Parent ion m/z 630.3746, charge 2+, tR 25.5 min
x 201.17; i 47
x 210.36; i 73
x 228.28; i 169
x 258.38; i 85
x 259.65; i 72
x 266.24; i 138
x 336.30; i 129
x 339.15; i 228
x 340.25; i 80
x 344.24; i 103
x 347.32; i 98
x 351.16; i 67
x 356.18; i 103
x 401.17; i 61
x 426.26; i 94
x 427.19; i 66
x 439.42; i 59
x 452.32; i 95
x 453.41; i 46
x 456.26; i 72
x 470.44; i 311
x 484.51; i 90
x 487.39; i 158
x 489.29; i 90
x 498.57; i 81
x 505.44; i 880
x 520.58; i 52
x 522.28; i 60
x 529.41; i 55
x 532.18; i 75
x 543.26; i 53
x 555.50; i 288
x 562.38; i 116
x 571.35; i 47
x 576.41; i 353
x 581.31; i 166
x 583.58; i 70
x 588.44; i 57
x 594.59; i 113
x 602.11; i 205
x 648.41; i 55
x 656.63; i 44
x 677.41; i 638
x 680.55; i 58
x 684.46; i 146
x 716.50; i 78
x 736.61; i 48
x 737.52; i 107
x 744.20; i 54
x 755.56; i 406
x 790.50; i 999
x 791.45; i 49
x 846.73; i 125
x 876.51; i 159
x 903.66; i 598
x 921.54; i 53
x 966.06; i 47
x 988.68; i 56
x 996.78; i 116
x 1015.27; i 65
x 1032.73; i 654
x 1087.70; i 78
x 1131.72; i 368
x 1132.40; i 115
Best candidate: KVELLTAGTTAR [almost certain, 99%]
PTMs: none
Monoisotopic mass: 1258.7245 Da
Error: +8.0 ppm
Explained intensity: 65%
Source protein: Lipoprotein (MXAN_6720, Q1CXN6)
Position in protein: 80-91
Precursor neutral mass: 1258.735 Da
Specificity: one end was not made by the enzyme
Order not shown by the fragments: G8-T9, T10-R12
Fragment assignments: 347.32 (y3), 505.44 (y5), 576.41 (y6), 677.41 (y7), 790.50 (y8), 903.66 (y9), 1032.73 (y10), 1131.72 (y11), 228.28 (b2), 470.44 (b4), 583.58 (b5), 684.46 (b6), 755.56 (b7), 487.39 (y5-H2O), 210.36 (b2-H2O), 737.52 (b7-H2O), 555.50 (a5), 339.15 (b3-H2O or y7^2), 452.32 (b4-H2O or y9^2), 791.45 (y8 iso1)

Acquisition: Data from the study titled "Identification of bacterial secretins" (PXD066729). Experimental condition: organism: Myxococcus xanthus; strain: DK1622; material: cell envelope. The peptides result from digestion with trypsin. Run on LTQ Orbitrap Elite, fragmented with CID. Fragment tolerance: 0.5 m/z.